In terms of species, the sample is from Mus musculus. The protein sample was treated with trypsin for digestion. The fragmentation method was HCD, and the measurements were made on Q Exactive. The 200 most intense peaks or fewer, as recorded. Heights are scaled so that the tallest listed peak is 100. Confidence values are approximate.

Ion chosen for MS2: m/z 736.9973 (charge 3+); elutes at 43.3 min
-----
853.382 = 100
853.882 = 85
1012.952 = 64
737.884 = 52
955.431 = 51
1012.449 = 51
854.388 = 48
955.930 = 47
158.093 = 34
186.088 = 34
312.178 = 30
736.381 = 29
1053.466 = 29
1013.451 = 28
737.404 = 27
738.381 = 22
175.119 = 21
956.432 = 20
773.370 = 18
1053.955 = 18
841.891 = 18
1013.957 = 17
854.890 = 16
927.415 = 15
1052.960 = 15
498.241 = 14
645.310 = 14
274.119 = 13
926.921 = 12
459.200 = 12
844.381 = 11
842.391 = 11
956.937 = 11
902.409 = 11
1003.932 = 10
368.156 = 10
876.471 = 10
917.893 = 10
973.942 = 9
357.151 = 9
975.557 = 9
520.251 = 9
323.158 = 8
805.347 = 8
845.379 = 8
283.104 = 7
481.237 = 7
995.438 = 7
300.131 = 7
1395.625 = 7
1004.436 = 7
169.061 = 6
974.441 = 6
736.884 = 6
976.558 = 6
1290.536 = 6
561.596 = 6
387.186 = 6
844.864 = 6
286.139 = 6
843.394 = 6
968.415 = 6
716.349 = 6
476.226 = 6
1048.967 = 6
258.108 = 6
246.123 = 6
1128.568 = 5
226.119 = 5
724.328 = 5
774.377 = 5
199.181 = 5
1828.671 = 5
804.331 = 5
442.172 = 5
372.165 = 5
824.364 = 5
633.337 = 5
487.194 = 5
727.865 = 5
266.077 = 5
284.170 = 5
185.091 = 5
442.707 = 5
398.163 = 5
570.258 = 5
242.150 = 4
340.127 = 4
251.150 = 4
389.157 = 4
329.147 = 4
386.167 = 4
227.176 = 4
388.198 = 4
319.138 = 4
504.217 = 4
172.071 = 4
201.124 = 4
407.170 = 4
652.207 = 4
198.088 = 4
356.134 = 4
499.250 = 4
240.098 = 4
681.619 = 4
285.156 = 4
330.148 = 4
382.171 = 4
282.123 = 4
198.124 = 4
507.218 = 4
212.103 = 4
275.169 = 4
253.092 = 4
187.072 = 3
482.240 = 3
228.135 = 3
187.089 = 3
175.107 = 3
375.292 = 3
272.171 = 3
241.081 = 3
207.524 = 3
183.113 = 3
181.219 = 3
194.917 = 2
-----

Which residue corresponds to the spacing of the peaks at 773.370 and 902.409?
Subtraction gives 129.039, which matches the residue mass of glutamate (E) (129.043).

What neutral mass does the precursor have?
Computed: 2207.970 Da. Method: (m/z − 1.00728) × 3.

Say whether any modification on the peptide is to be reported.
None.

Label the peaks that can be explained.
158.093 a2+ | 169.061 b2-NH3+ | 172.071 internal NG | 175.119 y1+ | 186.088 b2+ | 187.072 internal EG | 187.089 b2+ 13C | 240.098 internal EGA-H2O | 258.108 internal EGA | 282.123 b3-H2O+ | 283.104 b3-NH3+ | 300.131 b3+ | 312.178 y2+ | 319.138 internal NGF | 323.158 y5++ | 340.127 b4-NH3+ | 357.151 b4+ | 387.186 y7++ | 442.707 y8-H2O++ | 476.226 a5+ | 487.194 b5-NH3+ | 498.241 y4+ | 504.217 b5+ | 507.218 y9-H2O++ | 645.310 y5+ | 716.349 y6+ | 773.370 y7+ | 774.377 y7+ 13C | 844.381 y14-H2O++ | 844.864 y14-NH3++ | 853.382 y14++ | 853.882 y14++ 13C | 854.388 y14++ 13C2 | 854.890 y14++ 13C3 | 902.409 y8+ | 926.921 y15++ | 927.415 y15++ 13C | 955.431 y16++ | 955.930 y16++ 13C | 956.432 y16++ 13C2 | 956.937 y16++ 13C3 | 1003.932 y17-NH3++ | 1004.436 y17-NH3++ 13C | 1012.449 y17++ | 1012.952 y17++ 13C | 1013.451 y17++ 13C2 | 1013.957 y17++ 13C3 | 1290.536 b11-NH3+

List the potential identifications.
NANGFPYREEEEGAFGEHR - near certain, 99%

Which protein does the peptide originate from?
Microtubule-associated protein 2 (Map2, P20357), residues 44 to 62.

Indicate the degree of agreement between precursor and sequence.
Theory gives m/z 736.9946; the error is then +3.6 ppm.